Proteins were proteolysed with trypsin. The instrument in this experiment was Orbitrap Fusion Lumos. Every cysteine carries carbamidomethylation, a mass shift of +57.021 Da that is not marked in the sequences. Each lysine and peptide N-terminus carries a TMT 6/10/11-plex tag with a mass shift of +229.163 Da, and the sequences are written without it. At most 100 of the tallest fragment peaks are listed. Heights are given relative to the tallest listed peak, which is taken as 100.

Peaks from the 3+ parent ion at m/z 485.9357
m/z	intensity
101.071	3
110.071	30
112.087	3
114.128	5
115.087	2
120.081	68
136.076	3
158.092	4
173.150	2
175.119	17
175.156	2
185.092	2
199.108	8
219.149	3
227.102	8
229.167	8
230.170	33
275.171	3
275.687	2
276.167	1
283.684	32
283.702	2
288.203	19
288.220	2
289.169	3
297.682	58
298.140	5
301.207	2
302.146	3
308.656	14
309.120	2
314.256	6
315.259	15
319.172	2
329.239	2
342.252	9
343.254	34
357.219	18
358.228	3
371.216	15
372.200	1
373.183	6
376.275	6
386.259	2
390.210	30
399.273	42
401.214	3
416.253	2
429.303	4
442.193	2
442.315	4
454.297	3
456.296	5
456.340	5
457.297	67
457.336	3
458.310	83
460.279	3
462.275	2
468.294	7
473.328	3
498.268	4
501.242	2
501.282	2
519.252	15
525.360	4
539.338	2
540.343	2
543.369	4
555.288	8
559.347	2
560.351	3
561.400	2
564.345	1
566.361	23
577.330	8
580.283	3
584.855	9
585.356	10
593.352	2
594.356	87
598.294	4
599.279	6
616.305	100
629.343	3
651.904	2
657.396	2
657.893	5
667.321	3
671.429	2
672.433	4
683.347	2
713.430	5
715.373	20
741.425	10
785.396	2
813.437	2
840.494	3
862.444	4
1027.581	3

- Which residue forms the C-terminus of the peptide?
  Arginine, i.e. R.

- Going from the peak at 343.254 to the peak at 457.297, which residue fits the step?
  Observed difference: 114.043. Matching residue: asparagine (N). Residue mass: 114.043.

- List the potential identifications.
  LNHFVPEAGSR
Confidence: 99%

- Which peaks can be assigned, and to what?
  110.071 immonium H
112.087 immonium R-NH3
120.081 immonium F
158.092 y1-NH3
175.119 y1
199.108 internal PE-CO
227.102 internal PE
230.170 whole tag
289.169 b3-NH3++
297.682 b3++
298.140 internal PEA
302.146 y3-NH3
308.656 y6++
315.259 a1
319.172 y3
343.254 b1
371.216 b4++
372.200 y4-H2O
373.183 y4-NH3
390.210 y4
429.303 a2
442.193 internal PEAGS
457.297 b2
501.242 y5-H2O
519.252 y5
566.361 a3
577.330 b3-NH3
594.356 b3
598.294 y6-H2O
599.279 y6-NH3
616.305 y6
713.430 a4
715.373 y7
741.425 b4
840.494 b5
862.444 y8